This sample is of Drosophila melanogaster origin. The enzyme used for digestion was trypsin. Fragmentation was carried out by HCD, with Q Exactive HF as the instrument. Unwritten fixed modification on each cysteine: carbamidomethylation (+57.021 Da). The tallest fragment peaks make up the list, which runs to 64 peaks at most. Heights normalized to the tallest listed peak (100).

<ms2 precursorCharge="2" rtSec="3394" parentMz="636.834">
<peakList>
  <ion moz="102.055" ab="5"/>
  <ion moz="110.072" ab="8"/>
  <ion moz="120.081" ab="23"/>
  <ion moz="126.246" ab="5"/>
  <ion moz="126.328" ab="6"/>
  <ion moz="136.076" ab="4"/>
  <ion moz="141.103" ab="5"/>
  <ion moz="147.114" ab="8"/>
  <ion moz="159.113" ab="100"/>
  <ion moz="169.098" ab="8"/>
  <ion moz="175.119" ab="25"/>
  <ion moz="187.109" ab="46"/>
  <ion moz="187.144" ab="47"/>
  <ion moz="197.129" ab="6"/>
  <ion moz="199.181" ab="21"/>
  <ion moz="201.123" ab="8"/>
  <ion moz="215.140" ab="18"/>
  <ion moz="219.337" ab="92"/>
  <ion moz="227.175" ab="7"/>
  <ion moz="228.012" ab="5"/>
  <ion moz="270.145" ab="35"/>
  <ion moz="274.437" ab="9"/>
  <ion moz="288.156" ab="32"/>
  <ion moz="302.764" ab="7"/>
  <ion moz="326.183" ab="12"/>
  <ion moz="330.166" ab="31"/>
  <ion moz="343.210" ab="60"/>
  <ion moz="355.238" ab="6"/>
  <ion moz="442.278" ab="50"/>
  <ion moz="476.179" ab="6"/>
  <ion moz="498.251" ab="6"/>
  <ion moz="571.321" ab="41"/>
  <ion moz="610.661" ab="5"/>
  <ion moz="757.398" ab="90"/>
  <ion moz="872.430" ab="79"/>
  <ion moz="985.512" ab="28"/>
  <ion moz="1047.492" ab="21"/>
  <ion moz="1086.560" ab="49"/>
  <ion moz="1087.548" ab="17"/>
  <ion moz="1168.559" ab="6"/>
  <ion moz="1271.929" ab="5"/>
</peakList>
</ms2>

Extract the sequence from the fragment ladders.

Charge 2+ and m/z 636.834 put the neutral mass of the precursor at 1271.653 Da.

With water plus a proton (19.018) as the starting point, the y ladder from the C-terminus reads:
y1 175.119: +156.101 = R
y3 343.210: +168.091 = perhaps A + P (order unknown)
y4 442.278: +99.068 = V
y5 571.321: +129.043 = E
y6 757.398: +186.077 = W
y7 872.430: +115.032 = D
y8 985.512: +113.082 = L/I
y9 1086.560: +101.048 = T
Delta (MH+ - last y): 186.10 = perhaps S + V (order unknown)

b series, read from the N-terminus, beginning at a proton (1.007):
b2 187.109: +186.102 = perhaps S + V (order unknown)
b3 288.156: +101.047 = T

Reading, N- to C-terminus: (186.102 Da)TLDWEV(168.091 Da)R (unresolved stretches are given as masses). Leu and Ile weigh the same, so both are written L.

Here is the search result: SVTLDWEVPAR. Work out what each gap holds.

The gap of 186.102 is SV, calculated 186.100.
The gap of 168.091 is PA, calculated 168.090.
Its calculated mass is 1271.651 Da, and the precursor gives 1271.653.

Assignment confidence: near certain
Fragment matches: 175.119 y1 | 343.210 y3 | 442.278 y4 | 571.321 y5 | 757.398 y6 | 872.430 y7 | 985.512 y8 | 1086.560 y9 | 187.109 b2 | 288.156 b3 | 326.183 y3-NH3 | 169.098 b2-H2O | 270.145 b3-H2O | 159.113 a2 | 187.144 int(TL-CO) | 197.129 int(VP) | 201.123 int(VT) | 215.140 int(TL) | 330.166 int(TLD) | 102.055 imm. E